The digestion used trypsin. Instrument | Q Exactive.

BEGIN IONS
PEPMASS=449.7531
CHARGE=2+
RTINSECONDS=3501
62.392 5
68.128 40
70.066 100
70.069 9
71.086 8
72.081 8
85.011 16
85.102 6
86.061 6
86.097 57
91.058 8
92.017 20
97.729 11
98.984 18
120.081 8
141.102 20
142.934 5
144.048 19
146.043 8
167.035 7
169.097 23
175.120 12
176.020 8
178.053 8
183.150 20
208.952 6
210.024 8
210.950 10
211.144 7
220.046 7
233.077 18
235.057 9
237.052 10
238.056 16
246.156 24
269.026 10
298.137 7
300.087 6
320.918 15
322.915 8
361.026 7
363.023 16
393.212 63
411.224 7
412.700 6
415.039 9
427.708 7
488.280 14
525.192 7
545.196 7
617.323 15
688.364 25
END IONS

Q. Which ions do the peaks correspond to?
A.
175.120	y1 +R
246.156	y2 +A
488.280	y4 +LE
617.323	y5 +E
688.364	y6 +A
393.212	y7^2 +P
211.144	b2 +LP
411.224	b4 +AE
183.150	a2
141.102	internal PA-CO
169.097	internal PA
298.137	internal PAE
70.066	imm P
86.097	imm L/I

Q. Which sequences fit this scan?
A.
1. LPAELEAR [near certain]

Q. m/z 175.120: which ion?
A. The identity of the m/z 175.120 peak is y1: the last residue (R), charge 1+.

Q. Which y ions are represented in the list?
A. y1, y2, y4, y5, y6 and y7.